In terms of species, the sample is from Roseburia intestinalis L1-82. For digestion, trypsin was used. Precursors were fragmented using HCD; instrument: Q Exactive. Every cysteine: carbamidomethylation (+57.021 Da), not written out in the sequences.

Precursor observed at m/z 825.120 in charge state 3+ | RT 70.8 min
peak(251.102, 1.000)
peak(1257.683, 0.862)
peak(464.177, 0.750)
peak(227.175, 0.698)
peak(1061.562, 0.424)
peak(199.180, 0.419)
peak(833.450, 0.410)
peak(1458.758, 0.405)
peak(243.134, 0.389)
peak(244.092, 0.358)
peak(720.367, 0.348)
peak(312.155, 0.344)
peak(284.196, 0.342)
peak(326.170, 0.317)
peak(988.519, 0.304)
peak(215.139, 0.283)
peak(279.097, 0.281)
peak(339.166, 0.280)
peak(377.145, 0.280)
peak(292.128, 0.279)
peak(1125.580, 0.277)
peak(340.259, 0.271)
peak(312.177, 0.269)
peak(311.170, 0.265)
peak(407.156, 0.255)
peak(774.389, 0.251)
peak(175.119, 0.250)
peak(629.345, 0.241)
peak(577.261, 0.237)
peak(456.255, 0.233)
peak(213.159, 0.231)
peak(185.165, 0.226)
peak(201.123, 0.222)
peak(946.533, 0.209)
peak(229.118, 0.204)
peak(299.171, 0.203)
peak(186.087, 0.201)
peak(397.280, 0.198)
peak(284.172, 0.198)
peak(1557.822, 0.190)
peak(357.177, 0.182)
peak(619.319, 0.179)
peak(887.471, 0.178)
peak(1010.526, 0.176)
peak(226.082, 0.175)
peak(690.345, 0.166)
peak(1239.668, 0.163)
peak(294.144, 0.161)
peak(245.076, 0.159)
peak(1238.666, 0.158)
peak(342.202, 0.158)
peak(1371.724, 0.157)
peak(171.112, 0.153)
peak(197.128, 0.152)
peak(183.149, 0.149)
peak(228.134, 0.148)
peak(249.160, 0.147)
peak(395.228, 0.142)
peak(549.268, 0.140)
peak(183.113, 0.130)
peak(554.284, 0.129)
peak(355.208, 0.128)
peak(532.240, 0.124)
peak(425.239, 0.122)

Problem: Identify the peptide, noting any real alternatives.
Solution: DYQGILLIVSNPVDILTYTAHK (confidence 99%)

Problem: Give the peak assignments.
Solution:
| m/z | ion |
|---|---|
| 171.11 | int GI |
| 185.17 | int IV-CO |
| 186.09 | int QG |
| 197.13 | int PV |
| 199.18 | int IL-CO |
| 201.12 | int DI-CO |
| 213.16 | int IV |
| 215.14 | int LT |
| 227.18 | int IL |
| 229.12 | int DI |
| 251.10 | a2+ |
| 279.10 | b2+ |
| 284.17 | y2+ |
| 284.20 | int GIL |
| 292.13 | int YQ |
| 299.17 | int QGI |
| 311.17 | int NPV |
| 312.16 | int PVD |
| 340.26 | int ILL |
| 342.20 | int DIL |
| 355.21 | y3+ |
| 397.28 | int GILL |
| 407.16 | b3+ |
| 425.24 | int PVDI |
| 456.26 | y4+ |
| 464.18 | b4+ |
| 549.27 | a5+ |
| 577.26 | b5+ |
| 619.32 | y5+ |
| 629.35 | y11++ |
| 690.35 | b6+ |
| 720.37 | y6+ |
| 833.45 | y7+ |
| 946.53 | y8+ |
| 1061.56 | y9+ |
| 1239.67 | y11-H2O+ |
| 1257.68 | y11+ |
| 1371.72 | y12+ |
| 1458.76 | y13+ |
| 1557.82 | y14+ |